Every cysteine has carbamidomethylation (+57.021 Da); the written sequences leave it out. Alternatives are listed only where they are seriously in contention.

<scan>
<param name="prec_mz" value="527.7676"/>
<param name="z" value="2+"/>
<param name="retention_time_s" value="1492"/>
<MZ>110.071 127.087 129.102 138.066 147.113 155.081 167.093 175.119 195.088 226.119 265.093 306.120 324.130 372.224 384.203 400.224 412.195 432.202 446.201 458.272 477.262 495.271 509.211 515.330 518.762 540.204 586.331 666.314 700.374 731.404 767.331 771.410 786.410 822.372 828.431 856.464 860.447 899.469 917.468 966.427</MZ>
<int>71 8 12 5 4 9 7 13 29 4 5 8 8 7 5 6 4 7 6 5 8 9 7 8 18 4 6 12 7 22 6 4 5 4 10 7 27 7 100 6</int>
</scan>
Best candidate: HGESELNIR
Estimated probability: 99%
Close rivals: -
Modified residues: none
Molecular formula: C43H71N15O16
Error: +0.3 ppm
Explained intensity: 66%
Cleavages seen: 6 of 8
Source protein: 6-phosphofructo-2-kinase/fructose-2,6-bisphosphatase 1 (PFKFB1, P16118)
Taxon: Homo sapiens
Order not shown by the fragments: S4-E5, L6-N7
Fragment assignments:
y1	175.12
y4	515.33
y6	731.40
y7	860.45
y8	917.47
b2	195.09
b3	324.13
b5	540.20
b7	767.33
b3-H2O	306.12
b8-NH3^2+	432.20
a2	167.09
prec-H2O^2+	518.76
imm(H)	110.07

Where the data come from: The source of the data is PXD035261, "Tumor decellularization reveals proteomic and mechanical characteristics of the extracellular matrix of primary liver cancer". Sample source (organism): Homo sapiens. The sample was digested using trypsin. Tandem mass spectra were obtained on Orbitrap Fusion Lumos by means of HCD fragmentation.